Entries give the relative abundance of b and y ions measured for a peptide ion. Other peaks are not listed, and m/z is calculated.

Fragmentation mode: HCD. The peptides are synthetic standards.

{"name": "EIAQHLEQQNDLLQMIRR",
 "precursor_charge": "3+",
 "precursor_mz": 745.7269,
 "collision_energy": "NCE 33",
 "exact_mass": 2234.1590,
 "productMz": [1306.602, 1031.031, 997.023, 961.505, 952.980, 949.474, 929.571, 897.476, 828.946, 821.415, 772.404, 707.883, 703.403, 692.373, 643.854, 579.824, 579.289, 575.345, 465.289, 442.230, 352.205, 314.171, 243.134, 175.119],
 "relInt": [2, 2, 50, 18, 15, 2, 10, 100, 99, 6, 68, 22, 6, 6, 10, 2, 13, 3, 31, 2, 2, 5, 23, 26],
 "annotation": ["b11+", "b17++", "y16++", "y15++", "b16++", "b8+", "y7+", "y14++", "y13++", "b7+", "y12++", "y11++", "y5+", "b6+", "y10++", "y9++", "b5+", "y4+", "y7++", "b4+", "y5++", "b3+", "b2+", "y1+"]}

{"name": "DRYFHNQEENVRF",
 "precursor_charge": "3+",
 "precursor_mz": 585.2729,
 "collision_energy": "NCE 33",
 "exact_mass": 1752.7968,
 "productMz": [1035.485, 921.442, 833.369, 793.384, 741.842, 719.326, 716.816, 667.281, 664.341, 660.310, 610.260, 586.776, 582.267, 545.739, 535.299, 481.217, 461.225, 435.199, 421.256, 417.188, 360.167, 322.187, 272.135, 166.086],
 "relInt": [21, 29, 13, 61, 3, 61, 2, 12, 60, 5, 11, 14, 89, 25, 36, 44, 3, 13, 12, 100, 80, 14, 13, 29],
 "annotation": ["y8+", "y7+", "b6+", "y6+", "y11++", "b5+", "b11++", "b10++", "y5+", "y10++", "b9++", "y9++", "b4+", "b8++", "y4+", "b7++", "y7++", "b3+", "y3+", "b6++", "b5++", "y2+", "b2+", "y1+"]}

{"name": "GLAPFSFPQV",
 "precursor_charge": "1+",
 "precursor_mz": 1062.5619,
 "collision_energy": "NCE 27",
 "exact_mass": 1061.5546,
 "productMz": [945.483, 892.456, 821.419, 817.424, 724.366, 720.372, 577.298, 573.303, 490.266, 486.271, 343.198, 339.203, 246.145, 242.150, 171.113],
 "relInt": [3, 8, 36, 2, 1, 48, 4, 6, 21, 3, 100, 2, 2, 1, 1],
 "annotation": ["b9+", "y8+", "y7+", "b8+", "y6+", "b7+", "y5+", "b6+", "y4+", "b5+", "y3+", "b4+", "y2+", "b3+", "b2+"]}

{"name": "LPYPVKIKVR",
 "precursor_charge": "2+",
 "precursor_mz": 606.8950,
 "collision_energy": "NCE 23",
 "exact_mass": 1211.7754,
 "productMz": [1099.699, 1038.671, 1002.646, 839.583, 742.530, 698.424, 643.461, 570.329, 550.353, 515.366, 501.827, 420.295, 402.282, 374.207, 274.187, 211.144, 175.119],
 "relInt": [2, 4, 26, 72, 5, 3, 7, 2, 100, 5, 90, 45, 3, 34, 2, 31, 10],
 "annotation": ["y9+", "b9+", "y8+", "y7+", "y6+", "b6+", "y5+", "b5+", "y9++", "y4+", "y8++", "y7++", "y3+", "b3+", "y2+", "b2+", "y1+"]}